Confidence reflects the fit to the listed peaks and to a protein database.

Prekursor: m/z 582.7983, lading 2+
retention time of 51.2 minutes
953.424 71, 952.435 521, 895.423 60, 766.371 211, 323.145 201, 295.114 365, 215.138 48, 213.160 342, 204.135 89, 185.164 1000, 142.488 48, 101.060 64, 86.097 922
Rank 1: LVGEANDYVGK
Conf.: 0.90
PTMs: none
Chemical formula: C51H81N13O18
Error: -0.2 ppm
Matched intensity: 80%
Cleavages seen: 4 of 10
Measured neutral mass: 1163.582 Da
Order not shown by the fragments: L1-V2, A5-V9, G10-K11
Assigned peaks: {"imm L/I": 86.097, "a(2)": 185.164, "y(2)": 204.135, "b(2)": 213.160, "y(7)": 766.371, "y(8)": 895.423, "y(9)": 952.435}

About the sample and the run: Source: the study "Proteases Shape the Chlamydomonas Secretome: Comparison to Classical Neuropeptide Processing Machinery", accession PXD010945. The analysed material came from Chlamydomonas reinhardtii. Proteolysis was carried out with trypsin. Data were collected on Orbitrap Fusion.